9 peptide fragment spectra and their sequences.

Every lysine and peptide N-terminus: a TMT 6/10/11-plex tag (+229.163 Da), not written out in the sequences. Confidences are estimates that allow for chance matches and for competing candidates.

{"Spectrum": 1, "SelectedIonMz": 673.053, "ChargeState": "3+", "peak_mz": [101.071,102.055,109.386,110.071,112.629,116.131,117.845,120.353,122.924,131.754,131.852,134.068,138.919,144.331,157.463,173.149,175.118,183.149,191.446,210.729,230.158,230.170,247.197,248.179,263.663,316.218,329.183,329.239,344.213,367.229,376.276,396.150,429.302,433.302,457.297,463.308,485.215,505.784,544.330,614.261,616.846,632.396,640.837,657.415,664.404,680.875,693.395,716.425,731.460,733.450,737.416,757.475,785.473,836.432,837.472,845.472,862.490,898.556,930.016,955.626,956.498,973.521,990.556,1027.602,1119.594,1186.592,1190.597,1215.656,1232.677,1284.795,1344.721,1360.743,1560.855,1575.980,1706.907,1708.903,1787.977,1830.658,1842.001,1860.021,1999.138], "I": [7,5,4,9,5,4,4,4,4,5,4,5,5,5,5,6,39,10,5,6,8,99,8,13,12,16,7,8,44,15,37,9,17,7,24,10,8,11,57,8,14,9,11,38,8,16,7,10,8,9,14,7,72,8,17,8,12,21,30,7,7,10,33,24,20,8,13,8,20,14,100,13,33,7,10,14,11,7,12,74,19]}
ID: NLSLQLEQESNKR
Assignment confidence: high
Other possibilities: none
Peak labels: 230.170 = whole tag; 785.473 = b5; 544.330 = b3; 344.213 = b1; 175.118 = y1; 657.415 = b4; 1560.855 = y11; 990.556 = y6; 457.297 = b2; 1027.602 = b7; 898.556 = b6; 1232.677 = y8; 1119.594 = y7; 429.302 = a2; 837.472 = y12++; 680.875 = y9++; 316.218 = a1; 367.229 = y4++; 737.416 = y10++; 616.846 = y8++; 1360.743 = y9; 862.490 = y5; 973.521 = y6-NH3; 716.425 = y4-NH3; 733.450 = y4; 1215.656 = y8-NH3; 845.472 = y5-NH3; 757.475 = a5; 329.183 = internal SLQ; 101.071 = imm(Q); 102.055 = imm(E)

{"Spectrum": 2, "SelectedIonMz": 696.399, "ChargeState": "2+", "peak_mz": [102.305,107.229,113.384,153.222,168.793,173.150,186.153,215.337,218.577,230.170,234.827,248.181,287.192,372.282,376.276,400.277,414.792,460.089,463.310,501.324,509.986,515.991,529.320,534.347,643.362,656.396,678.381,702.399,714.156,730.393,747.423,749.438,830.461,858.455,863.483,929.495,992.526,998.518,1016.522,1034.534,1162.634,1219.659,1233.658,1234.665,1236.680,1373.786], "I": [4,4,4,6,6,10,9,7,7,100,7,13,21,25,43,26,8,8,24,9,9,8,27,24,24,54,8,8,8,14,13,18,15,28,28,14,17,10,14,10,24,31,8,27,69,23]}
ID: GIENSQASK
Assignment confidence: high
Other possibilities: none
Peak labels: 230.170 = whole tag; 376.276 = y1; 858.455 = b6; 863.483 = y6; 529.320 = b3; 400.277 = b2; 372.282 = a2; 534.347 = y3; 463.310 = y2; 643.362 = b4; 287.192 = b1; 749.438 = y5; 992.526 = y7; 830.461 = a6; 1016.522 = b8; 730.393 = b5; 929.495 = b7; 998.518 = b8-H2O; 501.324 = a3; 702.399 = a5

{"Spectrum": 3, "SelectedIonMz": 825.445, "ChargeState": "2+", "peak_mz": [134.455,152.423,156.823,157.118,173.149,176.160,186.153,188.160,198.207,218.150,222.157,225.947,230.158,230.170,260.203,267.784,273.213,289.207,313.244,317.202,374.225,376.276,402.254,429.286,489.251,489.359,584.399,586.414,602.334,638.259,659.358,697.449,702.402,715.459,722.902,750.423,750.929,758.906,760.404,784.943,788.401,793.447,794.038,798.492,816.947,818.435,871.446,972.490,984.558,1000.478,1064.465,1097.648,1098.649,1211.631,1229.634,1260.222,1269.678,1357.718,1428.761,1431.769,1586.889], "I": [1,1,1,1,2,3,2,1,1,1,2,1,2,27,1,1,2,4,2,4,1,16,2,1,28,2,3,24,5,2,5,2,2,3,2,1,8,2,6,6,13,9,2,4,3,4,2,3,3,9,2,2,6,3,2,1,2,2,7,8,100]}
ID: SGDLGEM[+15.9949]EPLK
Assignment confidence: high
Other possibilities: none
Peak labels: 489.251 = b3; 230.170 = whole tag; 586.414 = y3; 376.276 = y1; 788.401 = b6; 793.447 = precursor-CH4SO++; 1000.478 = b8-CH4SO; 760.404 = a6; 602.334 = b4; 659.358 = b5; 289.207 = a1; 317.202 = b1; 798.492 = y5-CH4SO; 984.558 = y7-CH4SO; 715.459 = y4; 489.359 = y2; 1097.648 = y8-CH4SO; 697.449 = y4-H2O; 374.225 = b2

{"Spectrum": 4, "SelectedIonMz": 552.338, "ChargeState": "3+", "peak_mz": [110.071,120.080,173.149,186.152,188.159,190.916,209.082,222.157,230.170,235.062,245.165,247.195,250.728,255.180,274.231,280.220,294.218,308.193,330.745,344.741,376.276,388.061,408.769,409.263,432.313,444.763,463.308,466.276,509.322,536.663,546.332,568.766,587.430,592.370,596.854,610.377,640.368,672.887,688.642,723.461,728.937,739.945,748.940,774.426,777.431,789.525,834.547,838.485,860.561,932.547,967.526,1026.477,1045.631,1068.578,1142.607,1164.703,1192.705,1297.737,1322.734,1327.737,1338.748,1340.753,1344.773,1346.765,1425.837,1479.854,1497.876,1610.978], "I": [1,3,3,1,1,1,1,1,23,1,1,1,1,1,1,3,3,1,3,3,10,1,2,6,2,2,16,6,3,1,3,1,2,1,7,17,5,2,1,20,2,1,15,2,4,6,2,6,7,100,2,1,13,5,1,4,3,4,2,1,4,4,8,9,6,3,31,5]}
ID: KTEDIFSK
Assignment confidence: high
Other possibilities: none
Peak labels: 932.547 = b4; 230.170 = whole tag; 723.461 = y4; 610.377 = y3; 463.308 = y2; 1045.631 = b5; 376.276 = y1; 596.854 = b6++; 789.525 = a3; 838.485 = y5; 409.263 = b3++; 640.368 = b7++; 1068.578 = y7; 1164.703 = a6; 294.218 = b1++; 1192.705 = b6; 344.741 = b2++; 546.332 = precursor-H2O+++; 120.080 = imm(F); 587.430 = b1; 967.526 = y6; 592.370 = y3-H2O

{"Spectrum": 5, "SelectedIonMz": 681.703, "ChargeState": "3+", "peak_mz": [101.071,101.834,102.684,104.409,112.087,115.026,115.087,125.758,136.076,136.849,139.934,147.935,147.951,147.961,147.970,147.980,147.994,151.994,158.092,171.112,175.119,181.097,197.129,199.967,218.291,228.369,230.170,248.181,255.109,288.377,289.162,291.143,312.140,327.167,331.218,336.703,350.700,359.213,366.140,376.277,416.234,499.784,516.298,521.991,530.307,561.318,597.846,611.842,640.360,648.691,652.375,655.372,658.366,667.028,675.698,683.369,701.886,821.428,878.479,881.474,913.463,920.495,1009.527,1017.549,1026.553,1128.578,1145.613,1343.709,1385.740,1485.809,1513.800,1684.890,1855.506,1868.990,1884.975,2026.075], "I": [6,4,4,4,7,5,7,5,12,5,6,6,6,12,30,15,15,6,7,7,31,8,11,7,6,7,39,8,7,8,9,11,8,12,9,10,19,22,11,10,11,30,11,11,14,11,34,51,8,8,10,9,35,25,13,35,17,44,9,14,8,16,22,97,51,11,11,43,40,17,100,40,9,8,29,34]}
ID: EGQRPTQPVYQIQNR
Assignment confidence: high
Other possibilities: none
Peak labels: 1513.800 = b11; 1017.549 = y8; 611.842 = b9++; 1026.553 = b7; 821.428 = y6; 1343.709 = y11; 1684.890 = y14; 1385.740 = b10; 230.170 = whole tag; 658.366 = y5; 683.369 = b4-NH3; 175.119 = y1; 1009.527 = b7-NH3; 359.213 = b1; 350.700 = b4++; 1485.809 = a11; 920.495 = y7; 530.307 = y4; 881.474 = b6-NH3; 675.698 = precursor-H2O+++; 327.167 = internal PTQ; 136.076 = imm(Y); 1128.578 = y9-NH3; 416.234 = b2; 516.298 = a3; 197.129 = internal PV; 1145.613 = y9; 289.162 = y2; 331.218 = a1; 1868.990 = b14; 158.092 = y1-NH3; 112.087 = imm(R-NH3); 101.071 = imm(Q)

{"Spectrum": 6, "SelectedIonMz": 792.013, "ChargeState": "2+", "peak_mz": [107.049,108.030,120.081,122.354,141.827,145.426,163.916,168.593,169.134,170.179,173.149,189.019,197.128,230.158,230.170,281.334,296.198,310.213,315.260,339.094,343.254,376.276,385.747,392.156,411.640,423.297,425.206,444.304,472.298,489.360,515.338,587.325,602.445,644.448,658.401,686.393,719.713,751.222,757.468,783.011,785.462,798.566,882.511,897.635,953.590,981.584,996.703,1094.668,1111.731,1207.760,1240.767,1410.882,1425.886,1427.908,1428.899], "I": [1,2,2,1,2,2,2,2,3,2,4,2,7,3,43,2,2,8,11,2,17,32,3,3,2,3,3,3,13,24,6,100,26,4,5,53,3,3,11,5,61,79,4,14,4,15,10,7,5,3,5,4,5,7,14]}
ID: LEDVVPVILK
Assignment confidence: high
Other possibilities: none
Peak labels: 587.325 = b3; 798.566 = y5; 785.462 = b5; 686.393 = b4; 230.170 = whole tag; 376.276 = y1; 602.445 = y3; 489.360 = y2; 343.254 = b1; 981.584 = b7; 897.635 = y6; 472.298 = b2; 315.260 = a1; 757.468 = a5; 996.703 = y7; 310.213 = internal PVI; 197.128 = internal VP; 1094.668 = b8; 658.401 = a4; 1111.731 = y8; 783.011 = precursor-H2O++; 1240.767 = y9; 953.590 = a7; 882.511 = b6; 169.134 = internal VP-CO; 1207.760 = b9; 423.297 = internal PVIL; 444.304 = a2; 296.198 = internal VVP

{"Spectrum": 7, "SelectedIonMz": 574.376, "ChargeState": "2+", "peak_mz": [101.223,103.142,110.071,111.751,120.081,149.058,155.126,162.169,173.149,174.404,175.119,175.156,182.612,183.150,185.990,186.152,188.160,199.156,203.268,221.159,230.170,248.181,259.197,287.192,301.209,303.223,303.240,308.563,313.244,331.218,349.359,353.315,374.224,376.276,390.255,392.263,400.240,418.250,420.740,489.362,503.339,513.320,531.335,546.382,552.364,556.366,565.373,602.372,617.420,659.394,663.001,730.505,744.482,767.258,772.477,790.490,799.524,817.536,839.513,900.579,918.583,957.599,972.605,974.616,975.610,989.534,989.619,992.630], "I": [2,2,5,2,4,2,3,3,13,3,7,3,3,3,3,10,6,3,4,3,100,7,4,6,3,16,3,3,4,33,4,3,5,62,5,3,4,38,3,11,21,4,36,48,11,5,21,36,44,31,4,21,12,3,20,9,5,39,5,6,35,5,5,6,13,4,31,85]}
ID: TSLAGLK
Assignment confidence: high
Other possibilities: none
Peak labels: 230.170 = whole tag; 376.276 = y1; 546.382 = y3; 617.420 = y4; 817.536 = y6; 418.250 = b2; 531.335 = b3; 602.372 = b4; 331.218 = b1; 659.394 = b5; 565.373 = precursor-H2O++; 503.339 = a3; 730.505 = y5; 772.477 = b6; 303.223 = a1; 744.482 = a6; 489.362 = y2; 799.524 = y6-H2O; 390.255 = a2; 400.240 = b2-H2O; 513.320 = b3-H2O

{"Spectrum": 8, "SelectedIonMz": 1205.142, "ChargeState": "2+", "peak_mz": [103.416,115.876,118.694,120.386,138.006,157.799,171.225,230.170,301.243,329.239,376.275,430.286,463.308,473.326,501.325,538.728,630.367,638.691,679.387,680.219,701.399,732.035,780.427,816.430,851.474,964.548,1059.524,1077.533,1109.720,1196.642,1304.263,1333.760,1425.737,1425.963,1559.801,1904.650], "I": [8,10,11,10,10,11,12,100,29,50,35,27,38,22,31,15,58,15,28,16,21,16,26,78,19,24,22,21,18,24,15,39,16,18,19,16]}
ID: VTAEADSSSPTGILATSESK
Assignment confidence: high
Other possibilities: none
Peak labels: 230.170 = whole tag; 816.430 = b6; 630.367 = b4; 329.239 = b1; 463.308 = y2; 376.275 = y1; 501.325 = b3; 301.243 = a1; 679.387 = y4; 430.286 = b2; 780.427 = y5; 1196.642 = precursor-NH3++; 964.548 = y7; 1059.524 = b9-H2O; 473.326 = a3; 1077.533 = b9; 701.399 = b5; 851.474 = y6

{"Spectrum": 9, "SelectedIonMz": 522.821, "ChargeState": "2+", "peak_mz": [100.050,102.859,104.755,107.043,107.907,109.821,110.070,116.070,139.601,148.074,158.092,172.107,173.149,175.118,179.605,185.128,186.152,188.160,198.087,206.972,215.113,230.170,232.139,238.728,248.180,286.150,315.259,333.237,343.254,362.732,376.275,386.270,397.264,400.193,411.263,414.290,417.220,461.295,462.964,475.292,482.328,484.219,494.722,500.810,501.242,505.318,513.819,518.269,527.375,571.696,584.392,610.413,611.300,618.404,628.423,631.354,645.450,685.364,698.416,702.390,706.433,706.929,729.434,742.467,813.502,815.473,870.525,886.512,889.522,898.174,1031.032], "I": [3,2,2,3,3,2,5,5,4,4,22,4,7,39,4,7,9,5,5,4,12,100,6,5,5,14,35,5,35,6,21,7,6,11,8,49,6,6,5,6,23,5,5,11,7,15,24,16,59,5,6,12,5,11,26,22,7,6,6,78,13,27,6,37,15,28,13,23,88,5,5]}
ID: IAITNAGR
Assignment confidence: high
Other possibilities: none
Peak labels: 230.170 = whole tag; 702.390 = y7; 527.375 = b3; 414.290 = b2; 175.118 = y1; 742.467 = b5; 315.259 = a1; 343.254 = b1; 628.423 = b4; 513.819 = precursor-H2O++; 631.354 = y6; 158.092 = y1-NH3; 518.269 = y5; 813.502 = b6; 286.150 = y3-NH3; 870.525 = b7; 610.413 = b4-H2O; 215.113 = y2-NH3; 400.193 = y4-NH3; 185.128 = internal AI; 501.242 = y5-NH3; 685.364 = y7-NH3; 417.220 = y4; 232.139 = y2

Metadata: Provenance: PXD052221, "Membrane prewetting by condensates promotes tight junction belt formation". Species sampled: Canis lupus familiaris. Digestion: trypsin. Note that the instrument was Orbitrap Fusion Lumos.